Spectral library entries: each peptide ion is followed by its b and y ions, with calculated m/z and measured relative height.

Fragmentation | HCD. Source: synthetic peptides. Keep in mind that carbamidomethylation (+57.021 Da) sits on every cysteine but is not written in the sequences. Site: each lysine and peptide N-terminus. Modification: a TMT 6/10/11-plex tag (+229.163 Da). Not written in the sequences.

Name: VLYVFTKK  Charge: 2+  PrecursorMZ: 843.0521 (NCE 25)
```
(329.239 97) [b1]
(376.276 54) [y1]
(442.323 76) [b2]
(540.863 16) [y5^2]
(605.386 70) [b3]
(622.394 14) [y6^2]
(655.418 29) [b7^2]
(704.454 83) [b4]
(733.534 25) [y2]
(834.581 63) [y3]
(851.523 33) [b5]
(981.650 100) [y4]
(1080.718 66) [y5]
(1243.781 75) [y6]
(1309.828 33) [b7]
(1356.865 82) [y7]
```

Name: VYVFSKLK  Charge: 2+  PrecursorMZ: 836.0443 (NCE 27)
```
(329.239 100) [b1]
(376.276 52) [y1]
(489.360 28) [y2]
(492.302 48) [b2]
(540.863 17) [y5^2]
(590.397 11) [y6^2]
(591.370 73) [b3]
(591.868 15) [b6^2]
(648.410 28) [b7^2]
(671.929 45) [y7^2]
(738.439 32) [b4]
(825.471 13) [b5]
(846.618 24) [y3]
(933.650 52) [y4]
(1080.718 58) [y5]
(1179.786 27) [y6]
(1182.729 25) [b6]
(1295.813 30) [b7]
(1342.850 70) [y7]
```

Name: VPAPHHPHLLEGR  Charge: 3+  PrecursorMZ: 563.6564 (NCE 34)
```
(175.119 22) [y1]
(181.095 1) [y3^2]
(232.140 18) [y2]
(329.239 28) [b1]
(361.183 2) [y3]
(362.709 11) [y6^2]
(366.224 22) [b5^2]
(411.235 34) [y7^2]
(434.753 25) [b6^2]
(474.267 8) [y4]
(479.764 13) [y8^2]
(483.280 13) [b7^2]
(497.328 31) [b3]
(548.294 2) [y9^2]
(551.809 6) [b8^2]
(587.351 18) [y5]
(594.381 7) [b4]
(596.820 8) [y10^2]
(664.893 2) [b10^2]
(680.865 18) [y12^2]
(724.410 13) [y6]
(729.414 6) [b11^2]
(731.440 71) [b5]
(821.463 100) [y7]
(868.499 10) [b6]
(958.522 6) [y8]
```

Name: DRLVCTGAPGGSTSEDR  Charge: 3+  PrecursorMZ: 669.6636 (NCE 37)
```
(175.119 76) [y1]
(251.153 15) [b2^2]
(290.146 46) [y2]
(307.695 5) [b3^2]
(345.197 7) [b1]
(357.229 5) [b4^2]
(437.244 12) [b5^2]
(453.202 78) [y9^2]
(487.768 12) [b6^2]
(506.221 10) [y4]
(516.279 83) [b7^2]
(551.797 93) [b8^2]
(600.324 7) [b9^2]
(607.268 10) [y5]
(628.835 10) [b10^2]
(657.345 17) [b11^2]
(694.300 7) [y6]
(700.861 12) [b12^2]
(713.451 5) [b4]
(751.322 20) [y7]
(794.901 7) [b14^2]
(808.343 71) [y8]
(831.897 12) [y16^2]
(859.422 15) [b15^2]
(905.396 100) [y9]
(916.936 24) [b16^2]
(976.433 7) [y10]
(1031.551 17) [b7]
(1033.454 12) [y11]
(1102.588 29) [b8]
(1134.502 2) [y12]
```